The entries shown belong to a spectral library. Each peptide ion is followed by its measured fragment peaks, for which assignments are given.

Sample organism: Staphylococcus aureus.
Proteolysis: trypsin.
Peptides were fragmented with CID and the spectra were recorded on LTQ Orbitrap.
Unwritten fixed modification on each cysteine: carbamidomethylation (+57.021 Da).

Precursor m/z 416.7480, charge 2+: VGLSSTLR
[
157.0971|7 (b2)
175.1191|15 (y1)
185.1287|9
191.1179|8
210.0255|10
219.1127|8
225.1599|14
251.1028|37
270.1815|21 (b3)
279.0977|21
288.2035|8 (y2)
322.1878|8
326.9664|7
327.9667|19
328.9636|18
329.6980|8 (y6-18^2+)
338.7036|32 (y6^2+)
344.9768|8
345.9771|21
346.9753|20
352.0326|76
357.2144|14 (b4)
389.2513|12 (y3)
398.0189|7
398.1724|17
398.7379|23
407.1777|96
407.7432|59 (p-18^2+)
431.2366|15
476.2835|40 (y4)
527.2944|8
544.3214|9
553.2623|72
563.3154|100 (y5)
615.3580|30
632.3727|9
647.2365|8
649.3674|19
676.3994|40 (y6)
733.4209|36 (y7)
]
Posterior probability: 99%